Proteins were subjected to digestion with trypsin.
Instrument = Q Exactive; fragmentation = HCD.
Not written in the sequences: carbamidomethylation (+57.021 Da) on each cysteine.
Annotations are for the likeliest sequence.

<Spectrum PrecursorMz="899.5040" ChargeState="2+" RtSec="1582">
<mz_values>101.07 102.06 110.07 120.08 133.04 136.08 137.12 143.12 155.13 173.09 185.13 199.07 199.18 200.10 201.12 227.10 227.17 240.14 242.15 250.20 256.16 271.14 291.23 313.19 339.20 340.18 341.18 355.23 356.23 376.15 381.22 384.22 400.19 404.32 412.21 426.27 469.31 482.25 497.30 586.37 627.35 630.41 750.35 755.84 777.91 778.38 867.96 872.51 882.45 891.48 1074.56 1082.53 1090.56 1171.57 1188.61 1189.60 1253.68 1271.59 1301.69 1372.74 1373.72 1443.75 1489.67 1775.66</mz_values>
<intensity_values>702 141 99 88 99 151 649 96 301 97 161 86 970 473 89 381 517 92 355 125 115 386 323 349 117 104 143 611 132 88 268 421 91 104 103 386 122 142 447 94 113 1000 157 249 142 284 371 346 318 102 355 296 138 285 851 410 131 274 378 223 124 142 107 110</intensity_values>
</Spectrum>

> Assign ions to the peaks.
y1 at 155.13, y2 at 291.23, y3 at 404.32, y5 at 630.41, y8 at 872.51, y10 at 1074.56, y11 at 1188.61, y12 at 1301.69, y13 at 1372.74, b2 at 227.17, b3 at 355.23, b4 at 426.27, b5 at 497.30, y1-H2O at 137.12, y15-NH3²⁺ at 777.91, a2 at 199.18, a5 at 469.31, int(AI) at 185.13, int(QA) at 200.10, int(PE) at 227.10, int(IQ) at 242.15, int(IK[Label:13C(6)15N(2)]) at 250.20, int(AAI) at 256.16, int(QAA) at 271.14, int(IQA) at 313.19, int(PEI) at 340.18, int(IQAA) at 384.22, Imm-Q at 101.07, Imm-E at 102.06

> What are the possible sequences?
IIQAAINSDGGQPEIK[Label:13C(6)15N(2)]K[Label:13C(6)15N(2)]
Posterior probability: 99%
Other possibilities: -

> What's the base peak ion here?
That's y5 at m/z 630.41, in other words the last 5 residues (PEIKK), charge 1+.

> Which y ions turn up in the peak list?
y1, y2, y3, y5, y8, y10, y11, y12 and y13.

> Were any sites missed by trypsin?
None.